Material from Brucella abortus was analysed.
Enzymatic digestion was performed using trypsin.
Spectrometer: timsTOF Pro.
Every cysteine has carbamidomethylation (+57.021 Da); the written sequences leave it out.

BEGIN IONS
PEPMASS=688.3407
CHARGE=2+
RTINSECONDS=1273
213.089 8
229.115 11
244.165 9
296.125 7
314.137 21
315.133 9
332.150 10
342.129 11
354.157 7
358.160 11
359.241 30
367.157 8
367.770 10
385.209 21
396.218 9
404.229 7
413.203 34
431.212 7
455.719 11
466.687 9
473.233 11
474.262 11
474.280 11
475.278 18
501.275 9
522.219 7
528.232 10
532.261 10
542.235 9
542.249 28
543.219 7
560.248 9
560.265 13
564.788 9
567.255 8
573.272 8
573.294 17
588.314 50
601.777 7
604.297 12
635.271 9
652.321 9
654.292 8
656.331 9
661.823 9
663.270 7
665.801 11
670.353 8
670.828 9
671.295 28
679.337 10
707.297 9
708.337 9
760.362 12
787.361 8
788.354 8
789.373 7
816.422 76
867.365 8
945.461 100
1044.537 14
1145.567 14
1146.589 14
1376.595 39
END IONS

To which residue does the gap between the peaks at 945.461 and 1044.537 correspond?
Gap 99.076: valine (V), residue mass 99.068.

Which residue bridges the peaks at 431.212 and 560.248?
The gap is 129.036, which matches glutamate (E), residue mass 129.043.

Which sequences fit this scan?
ETTVEEVNN(deam)AIR (98%)

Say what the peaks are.
213.089 -> b2-H2O, 314.137 -> b3-H2O, 332.150 -> b3, 358.160 -> int VEE, 359.241 -> y3, 413.203 -> b4-H2O, 431.212 -> b4, 473.233 -> y8++, 474.262 -> y4, 532.261 -> a5, 542.249 -> b5-H2O, 560.248 -> b5, 564.788 -> y10-NH3++, 573.294 -> y10++, 588.314 -> y5, 670.353 -> y6-NH3, 671.295 -> b6-H2O, 679.337 -> p-H2O++, 788.354 -> b7, 816.422 -> y7, 945.461 -> y8, 1044.537 -> y9, 1145.567 -> y10

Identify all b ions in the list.
b3, b4, b5 and b7.

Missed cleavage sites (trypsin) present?
No, none.

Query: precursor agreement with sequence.
Error in ppm: +3.0 (calculated m/z 688.3386).

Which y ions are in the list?
y3, y4, y5, y7, y8, y9 and y10.